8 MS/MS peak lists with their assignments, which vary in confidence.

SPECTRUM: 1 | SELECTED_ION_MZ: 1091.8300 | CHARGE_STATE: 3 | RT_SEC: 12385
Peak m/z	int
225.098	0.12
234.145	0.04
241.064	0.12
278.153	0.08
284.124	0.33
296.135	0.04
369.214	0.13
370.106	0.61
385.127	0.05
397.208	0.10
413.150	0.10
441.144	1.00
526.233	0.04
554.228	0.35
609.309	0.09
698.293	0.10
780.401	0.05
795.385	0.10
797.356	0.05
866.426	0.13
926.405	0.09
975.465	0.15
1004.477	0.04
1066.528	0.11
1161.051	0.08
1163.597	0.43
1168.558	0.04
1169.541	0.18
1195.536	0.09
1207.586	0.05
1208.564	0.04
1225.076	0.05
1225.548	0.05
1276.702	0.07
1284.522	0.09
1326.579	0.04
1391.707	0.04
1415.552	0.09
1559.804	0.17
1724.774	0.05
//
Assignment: [Acetyl]-EKSHC[Carbamidomethyl]IAEVENDEMPADLPSLAADFVESK
ID confidence: probable
Other candidates: nothing close
Calculated mass: 3272.4853 Da | Precursor error: -5.2 ppm | Bond coverage: 9 of 28 | Organism: Homo sapiens | Residues whose order the peaks leave open: E1-I6, A7-E10, N11-M14, P15-A16, D17-L18, S20-L21, A23-E27, S28-K29
Annotated peaks: 234.145 y_2, 284.124 internal-PAD, 369.214 internal-PSLA, 385.127 internal-SHC[Carbamidomethyl], 397.208 internal-PADL, 780.401 y_15^2, 795.385 y_7, 797.356 b_6, 866.426 y_8, 1066.528 y_10, 1163.597 y_11, 1195.536 b_21-18^2, 1225.548 b_10, 1391.707 y_13, 1559.804 y_15

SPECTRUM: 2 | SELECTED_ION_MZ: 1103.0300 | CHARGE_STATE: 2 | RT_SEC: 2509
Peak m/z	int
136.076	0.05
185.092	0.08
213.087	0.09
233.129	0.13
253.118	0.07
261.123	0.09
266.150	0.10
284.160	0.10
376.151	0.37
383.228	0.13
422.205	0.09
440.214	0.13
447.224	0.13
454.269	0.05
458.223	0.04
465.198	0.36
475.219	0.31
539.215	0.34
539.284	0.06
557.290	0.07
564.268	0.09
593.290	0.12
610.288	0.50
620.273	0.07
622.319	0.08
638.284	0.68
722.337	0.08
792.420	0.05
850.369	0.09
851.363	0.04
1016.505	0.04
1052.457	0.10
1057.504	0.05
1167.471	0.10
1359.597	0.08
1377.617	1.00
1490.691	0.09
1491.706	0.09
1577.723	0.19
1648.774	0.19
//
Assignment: SSPSVVASLPLDQSDEGSSSQK
ID confidence: probable
Other candidates: nothing close
Calculated mass: 2204.0445 Da | Precursor error: +0.5 ppm | Bond coverage: 9 of 21 | Organism: Homo sapiens | Residues whose order the peaks leave open: S1-V5, P10-L11, Q13-D15, G17-K22
Annotated peaks: 266.150 internal-PSV-18, 284.160 internal-PSV, 383.228 internal-PSVV, 440.214 b_5-18, 454.269 internal-PSVVA, 458.223 b_5, 539.284 b_6-18, 557.290 b_6, 593.290 y_6, 722.337 y_7, 1052.457 y_10, 1167.471 y_11, 1359.597 y_13-18, 1377.617 y_13, 1490.691 y_14, 1491.706 y_14 isotope, 1577.723 y_15, 1648.774 y_16

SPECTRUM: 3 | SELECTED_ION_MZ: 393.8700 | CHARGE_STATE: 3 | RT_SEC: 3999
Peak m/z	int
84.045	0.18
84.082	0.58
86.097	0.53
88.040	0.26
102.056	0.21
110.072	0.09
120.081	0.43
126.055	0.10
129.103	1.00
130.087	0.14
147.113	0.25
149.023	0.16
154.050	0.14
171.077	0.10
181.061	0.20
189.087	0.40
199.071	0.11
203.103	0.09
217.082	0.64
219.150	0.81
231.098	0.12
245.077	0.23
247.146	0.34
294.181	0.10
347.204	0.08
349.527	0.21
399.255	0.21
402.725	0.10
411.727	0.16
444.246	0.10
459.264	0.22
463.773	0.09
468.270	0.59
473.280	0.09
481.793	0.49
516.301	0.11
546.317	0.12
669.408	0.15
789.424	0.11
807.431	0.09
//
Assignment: DEIERKFDK
ID confidence: probable
Other candidates: nothing close
Calculated mass: 1178.5932 Da | Precursor error: -4.2 ppm | Bond coverage: 4 of 8 | Organism: Homo sapiens | Residues whose order the peaks leave open: D1-E2, R5-D8
Annotated peaks: 84.045 imm E-18, 84.082 imm K-17, 86.097 imm L/I, 88.040 a_1, 102.056 imm E, 120.081 imm F, 129.103 y_1-18, 130.087 y_1-17, 147.113 y_1, 217.082 a_2, 245.077 b_2, 347.204 y_5^2, 402.725 y_6-18^2, 411.727 y_6^2, 459.264 y_7-18^2, 468.270 y_7^2

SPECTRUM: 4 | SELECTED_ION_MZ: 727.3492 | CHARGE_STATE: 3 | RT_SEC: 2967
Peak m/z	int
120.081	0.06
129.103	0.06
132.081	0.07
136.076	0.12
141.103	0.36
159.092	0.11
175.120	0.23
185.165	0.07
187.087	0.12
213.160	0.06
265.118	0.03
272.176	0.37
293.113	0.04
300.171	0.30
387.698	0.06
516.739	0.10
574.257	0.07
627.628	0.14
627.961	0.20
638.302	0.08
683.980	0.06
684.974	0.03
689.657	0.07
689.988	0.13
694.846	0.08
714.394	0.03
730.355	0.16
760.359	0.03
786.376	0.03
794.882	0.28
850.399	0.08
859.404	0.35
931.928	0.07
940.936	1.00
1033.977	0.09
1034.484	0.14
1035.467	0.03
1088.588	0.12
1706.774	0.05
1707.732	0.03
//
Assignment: LWYEEALKDEEERAQDR
ID confidence: secure
Other candidates: nothing close
Calculated mass: 2179.0182 Da | Precursor error: +3.5 ppm | Bond coverage: 11 of 16 | Organism: Homo sapiens | Residues whose order the peaks leave open: E12-D16
Annotated peaks: 136.076 imm Y, 159.092 imm W, 175.120 y_1, 265.118 internal-YE-28, 272.176 a_2, 293.113 internal-YE, 300.171 b_2, 387.698 y_6^2, 516.739 y_8^2, 574.257 y_9^2, 627.628 y_15^3, 627.961 y_15^3 isotope, 638.302 y_10^2, 689.657 y_16^3, 689.988 y_16^3 isotope, 694.846 y_11^2, 730.355 y_12^2, 786.376 y_13-17^2, 794.882 y_13^2, 850.399 y_14-18^2, 859.404 y_14^2, 931.928 y_15-18^2, 940.936 y_15^2, 1033.977 y_16^2, 1034.484 y_16^2 isotope

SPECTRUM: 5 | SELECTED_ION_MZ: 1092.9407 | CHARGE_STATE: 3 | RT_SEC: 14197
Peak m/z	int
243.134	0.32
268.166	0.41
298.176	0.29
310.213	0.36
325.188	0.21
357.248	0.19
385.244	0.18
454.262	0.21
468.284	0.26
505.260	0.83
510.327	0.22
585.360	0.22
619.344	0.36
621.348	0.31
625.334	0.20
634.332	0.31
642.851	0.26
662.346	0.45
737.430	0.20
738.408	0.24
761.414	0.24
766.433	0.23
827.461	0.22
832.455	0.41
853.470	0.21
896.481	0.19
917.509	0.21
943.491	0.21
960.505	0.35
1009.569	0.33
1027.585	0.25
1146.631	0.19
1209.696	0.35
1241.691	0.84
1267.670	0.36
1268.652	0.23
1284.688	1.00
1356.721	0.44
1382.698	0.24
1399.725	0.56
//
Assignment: ITAVTVNQSLLSPLVLEVDPNIQAVR[Deamidated]TQEK
ID confidence: probable
Other candidates: nothing close
Calculated mass: 3275.7977 Da | Precursor error: +0.8 ppm | Bond coverage: 11 of 29 | Organism: Homo sapiens | Residues whose order the peaks leave open: I1-V4, T5-V6, N7-Q8, S9-L10, L11-V18, P20-I22, T27-K30
Annotated peaks: 243.134 internal-LE, 268.166 b_3-18, 298.176 internal-LSP, 310.213 internal-PLV, 325.188 internal-PNI, 357.248 a_4, 385.244 b_4, 468.284 b_5-18, 505.260 y_4, 585.360 b_6, 634.332 y_11-17^2, 642.851 y_11^2, 662.346 y_5, 761.414 y_6, 827.461 b_8, 832.455 y_7, 896.481 b_9-18, 943.491 y_8-17, 960.505 y_8, 1009.569 b_10-18, 1027.585 b_10, 1209.696 b_12-18, 1267.670 y_11-17, 1284.688 y_11, 1382.698 y_12-17, 1399.725 y_12

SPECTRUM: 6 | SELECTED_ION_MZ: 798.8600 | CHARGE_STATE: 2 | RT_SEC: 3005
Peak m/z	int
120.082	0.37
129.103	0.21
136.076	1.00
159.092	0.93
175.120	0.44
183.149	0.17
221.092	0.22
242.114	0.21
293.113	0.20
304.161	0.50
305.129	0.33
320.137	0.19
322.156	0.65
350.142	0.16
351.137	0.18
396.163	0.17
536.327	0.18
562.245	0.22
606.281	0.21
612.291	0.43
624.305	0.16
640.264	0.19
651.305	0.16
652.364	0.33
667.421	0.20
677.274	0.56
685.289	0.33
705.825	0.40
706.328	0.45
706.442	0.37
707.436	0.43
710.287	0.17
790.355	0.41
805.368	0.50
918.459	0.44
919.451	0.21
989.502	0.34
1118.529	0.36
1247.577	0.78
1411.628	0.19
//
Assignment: WYEEALKDEEER
ID confidence: probable
Other candidates: nothing close
Calculated mass: 1595.7104 Da | Precursor error: -3.1 ppm | Bond coverage: 10 of 11 | Organism: Homo sapiens | Residues whose order the peaks leave open: none
Annotated peaks: 136.076 imm Y, 159.092 imm W, 175.120 y_1, 293.113 internal-YE, 304.161 y_2, 322.156 a_2, 562.245 y_4, 677.274 y_5, 705.825 y_11^2, 706.328 y_11^2 isotope, 790.355 parent-17^2, 805.368 y_6, 918.459 y_7, 989.502 y_8, 1118.529 y_9, 1247.577 y_10

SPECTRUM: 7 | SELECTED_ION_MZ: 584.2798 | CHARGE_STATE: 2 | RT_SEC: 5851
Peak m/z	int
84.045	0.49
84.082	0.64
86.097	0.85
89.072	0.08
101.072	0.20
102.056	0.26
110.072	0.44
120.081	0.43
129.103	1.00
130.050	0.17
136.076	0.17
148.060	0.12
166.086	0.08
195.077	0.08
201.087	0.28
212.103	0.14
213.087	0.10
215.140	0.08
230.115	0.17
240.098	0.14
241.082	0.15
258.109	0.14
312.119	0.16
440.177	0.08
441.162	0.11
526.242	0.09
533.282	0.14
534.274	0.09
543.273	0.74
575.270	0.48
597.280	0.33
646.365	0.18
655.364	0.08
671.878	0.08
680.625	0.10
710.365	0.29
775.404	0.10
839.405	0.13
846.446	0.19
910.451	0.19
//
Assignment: QEAELARM[Oxidation]GF
ID confidence: secure
Other candidates: nothing close
Calculated mass: 1166.5390 Da | Precursor error: +5.2 ppm | Bond coverage: 6 of 9 | Organism: Homo sapiens | Residues whose order the peaks leave open: Q1-E2, R7-G9
Annotated peaks: 84.045 imm E-18, 86.097 imm L/I, 101.072 a_1, 102.056 imm E, 120.081 imm F, 166.086 y_1, 201.087 internal-EA, 230.115 a_2, 240.098 b_2-18, 241.082 b_2-17, 258.109 b_2, 312.119 b_3-17, 440.177 b_4-18, 441.162 b_4-17, 526.242 y_4, 533.282 y_5-64, 575.270 parent-18^2, 597.280 y_5, 646.365 y_6-64, 710.365 y_6, 775.404 y_7-64, 839.405 y_7, 846.446 y_8-64, 910.451 y_8

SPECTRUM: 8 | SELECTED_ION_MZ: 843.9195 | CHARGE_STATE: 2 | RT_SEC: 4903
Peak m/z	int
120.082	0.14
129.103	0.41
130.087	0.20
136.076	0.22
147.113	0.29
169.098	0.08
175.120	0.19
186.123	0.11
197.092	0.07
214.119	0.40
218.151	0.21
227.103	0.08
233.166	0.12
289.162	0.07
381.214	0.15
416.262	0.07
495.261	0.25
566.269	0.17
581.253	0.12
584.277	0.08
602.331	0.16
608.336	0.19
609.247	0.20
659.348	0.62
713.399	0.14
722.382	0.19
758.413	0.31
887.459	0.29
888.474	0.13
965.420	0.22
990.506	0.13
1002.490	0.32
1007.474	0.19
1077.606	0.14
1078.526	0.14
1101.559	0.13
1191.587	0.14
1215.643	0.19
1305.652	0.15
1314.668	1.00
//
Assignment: WGKVN[Deamidated]VDEVGGEALGR
ID confidence: uncertain
Other candidates: WGKVNVDEVGGEALGR via the M+1 peak (uncertain)
Organism: Homo sapiens
Annotated peaks for the leading candidate: 175.120 y_1, 214.119 internal-VGG, 416.262 y_4, 602.331 y_6, 659.348 y_7, 722.382 y_14^2, 758.413 y_8, 887.459 y_9, 1002.490 y_10, 1101.559 y_11

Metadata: Sample organism: Homo sapiens. The experiment used HCD for fragmentation.